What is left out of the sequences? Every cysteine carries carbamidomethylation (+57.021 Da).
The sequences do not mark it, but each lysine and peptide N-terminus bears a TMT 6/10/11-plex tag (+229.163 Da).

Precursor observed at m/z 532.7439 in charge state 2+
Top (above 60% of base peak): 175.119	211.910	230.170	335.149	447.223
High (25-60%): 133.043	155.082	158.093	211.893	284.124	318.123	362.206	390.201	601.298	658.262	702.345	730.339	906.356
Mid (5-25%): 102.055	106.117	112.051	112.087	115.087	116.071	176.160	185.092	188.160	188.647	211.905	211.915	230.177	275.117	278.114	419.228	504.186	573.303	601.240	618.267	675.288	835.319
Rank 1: CGPGECR (very likely)
Chemical formula: C38[13C]4H70N13[15N]O14S2 | Error: -0.9 ppm | Explained intensity: 72% | Bonds covered: 5 of 6 | Taxon: Drosophila melanogaster | Observed mass: 1063.473 Da
Marked peaks: 230.170: whole tag, 335.149: y2+, 175.119: y1+, 447.223: b2+, 390.201: b1+, 362.206: a1+, 601.298: b4+, 158.093: y1-NH3+, 658.262: y6-NH3+, 318.123: y2-NH3+, 284.124: int PGE, 730.339: b5+, 133.043: imm C(cam), 702.345: a5+, 155.082: int GP, 573.303: a4+, 675.288: y6+, 112.087: imm R-NH3, 618.267: y5+, 601.240: y5-NH3+, 419.228: a2+, 102.055: imm E, 504.186: y4-NH3+

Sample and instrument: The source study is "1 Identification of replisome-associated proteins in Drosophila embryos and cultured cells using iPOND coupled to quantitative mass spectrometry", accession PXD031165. The biological source of the sample is Drosophila melanogaster. Conditions of this sample: material: whole embryos; time: 3-5 h after egg laying (post-MZT); extract: iPOND streptavidin pull-down of EdU-labelled nascent chromatin; multiplexed conditions: EdU pulse and thymidine chase replicates. The proteins underwent trypsin digestion. Fragmentation was done with HCD.